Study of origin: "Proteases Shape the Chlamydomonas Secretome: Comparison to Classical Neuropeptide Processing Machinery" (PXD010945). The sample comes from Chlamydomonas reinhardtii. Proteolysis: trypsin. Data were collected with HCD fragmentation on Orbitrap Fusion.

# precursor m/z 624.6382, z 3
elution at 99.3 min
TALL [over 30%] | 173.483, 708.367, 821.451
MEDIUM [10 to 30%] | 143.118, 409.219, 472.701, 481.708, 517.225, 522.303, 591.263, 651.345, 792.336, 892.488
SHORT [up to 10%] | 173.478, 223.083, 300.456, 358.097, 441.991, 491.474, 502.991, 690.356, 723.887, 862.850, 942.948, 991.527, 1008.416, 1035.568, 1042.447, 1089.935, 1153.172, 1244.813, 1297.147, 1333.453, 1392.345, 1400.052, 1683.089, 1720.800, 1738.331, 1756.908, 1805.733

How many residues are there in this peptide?
Its length is 17 residues.

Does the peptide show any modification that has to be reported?
Yes (carbamidomethylation on C3 and oxidation on M4).

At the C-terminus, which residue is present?
Arginine (R).

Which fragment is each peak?
| m/z | ion |
|---|---|
| 409.219 | y3 +FSR |
| 522.303 | y4 +I |
| 651.345 | y5 +E |
| 708.367 | y6 +G |
| 821.451 | y7 +I |
| 892.488 | y8 +A |
| 591.263 | b5 |
| 792.336 | b7 +SN |
| 690.356 | y6-H2O |
| 143.118 | a2 |

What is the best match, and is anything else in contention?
{"AVC[+57.0215]M[+15.9949]ISNSTAIGEIFSR": "99%"}